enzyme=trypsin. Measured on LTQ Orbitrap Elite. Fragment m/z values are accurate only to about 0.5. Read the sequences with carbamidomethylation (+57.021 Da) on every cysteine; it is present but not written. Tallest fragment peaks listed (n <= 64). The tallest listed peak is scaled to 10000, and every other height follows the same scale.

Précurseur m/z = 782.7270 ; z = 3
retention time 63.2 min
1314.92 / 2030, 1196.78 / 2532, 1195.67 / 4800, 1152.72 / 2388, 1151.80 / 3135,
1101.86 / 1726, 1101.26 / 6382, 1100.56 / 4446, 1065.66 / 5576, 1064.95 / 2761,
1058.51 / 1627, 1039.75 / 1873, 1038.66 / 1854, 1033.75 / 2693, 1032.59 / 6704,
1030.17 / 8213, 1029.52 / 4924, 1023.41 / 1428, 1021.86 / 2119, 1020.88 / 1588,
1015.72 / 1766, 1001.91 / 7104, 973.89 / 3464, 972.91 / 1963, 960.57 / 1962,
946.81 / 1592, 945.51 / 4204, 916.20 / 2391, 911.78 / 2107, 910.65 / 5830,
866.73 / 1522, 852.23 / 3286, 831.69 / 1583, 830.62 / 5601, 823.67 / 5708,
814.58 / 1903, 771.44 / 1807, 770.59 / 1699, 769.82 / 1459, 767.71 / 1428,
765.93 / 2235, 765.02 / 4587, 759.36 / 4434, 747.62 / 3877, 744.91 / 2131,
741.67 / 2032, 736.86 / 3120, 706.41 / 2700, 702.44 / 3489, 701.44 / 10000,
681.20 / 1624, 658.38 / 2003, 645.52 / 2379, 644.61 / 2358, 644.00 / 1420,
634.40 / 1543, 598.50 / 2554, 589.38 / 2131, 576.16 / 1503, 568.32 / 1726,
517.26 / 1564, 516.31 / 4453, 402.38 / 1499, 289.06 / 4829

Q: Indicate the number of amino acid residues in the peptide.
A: Its length is 21 residues.

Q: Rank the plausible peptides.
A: KAAEAYLQYLYSDEGQNIAAK - confident, 99%

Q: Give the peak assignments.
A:
ion	m/z
y7	701.44
y10	1032.59
b14^2	823.67
y8	830.62
b18^2	1029.52
y3	289.06
y11	1195.67
y5	516.31
b20^2	1100.56
b13^2	759.36
y9	945.51
b7	747.62
y7 iso1	702.44
y17^2	973.89
b15^2	852.23
b10	1151.80
b19^2 or y19-H2O^2	1064.95
y10 iso1	1033.75
y11^2	598.50
y11 iso1	1196.78
b16^2	916.20
b10 iso1	1152.72
y6	644.61
b11	1314.92
b17^2	972.91
b14-H2O^2	814.58
b9 or y18^2	1038.66
y8 iso1	831.69
y5 iso1	517.26
b6	634.40
y4	402.38

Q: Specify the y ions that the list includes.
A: y3, y4, y5, y6, y7, y8, y9, y10, y11 and y17.

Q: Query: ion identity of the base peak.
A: The ion y7 gives the peak at m/z 701.44; it corresponds to the last 7 residues (GQNIAAK), charge 1+.

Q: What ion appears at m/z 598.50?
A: m/z 598.50 is y11^2: the last 11 residues (YSDEGQNIAAK), charge 2+.